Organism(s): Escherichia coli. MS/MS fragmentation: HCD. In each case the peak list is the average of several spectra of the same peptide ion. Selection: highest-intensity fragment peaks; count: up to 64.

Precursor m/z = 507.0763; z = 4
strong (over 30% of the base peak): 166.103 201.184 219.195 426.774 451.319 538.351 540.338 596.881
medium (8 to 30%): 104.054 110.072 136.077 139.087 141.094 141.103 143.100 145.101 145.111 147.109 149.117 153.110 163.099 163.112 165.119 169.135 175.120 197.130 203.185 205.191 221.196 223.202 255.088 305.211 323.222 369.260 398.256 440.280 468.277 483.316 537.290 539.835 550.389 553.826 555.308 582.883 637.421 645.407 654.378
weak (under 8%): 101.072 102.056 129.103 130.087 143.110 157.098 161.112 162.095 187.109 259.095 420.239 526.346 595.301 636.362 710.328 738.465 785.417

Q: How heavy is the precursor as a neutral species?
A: A neutral mass of 2024.276 Da follows from (m/z − 1.00728) × 4.

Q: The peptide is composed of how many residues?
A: A total of 10 residues.

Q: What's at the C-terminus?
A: K = lysine.

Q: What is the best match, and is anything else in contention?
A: [+304.2054]-K[+304.2054]DLNLPVVSK[+304.2054] (almost certain, 99%)

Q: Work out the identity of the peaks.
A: 305.211 intact tag, 369.260 b1²⁺, 426.774 b2²⁺, 451.319 y1, 483.316 b3²⁺, 538.351 y2, 540.338 b4²⁺, 596.881 b5²⁺, 637.421 y3, 645.407 b6²⁺

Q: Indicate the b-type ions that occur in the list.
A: b1, b2, b3, b4, b5 and b6.

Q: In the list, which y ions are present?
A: y1, y2 and y3.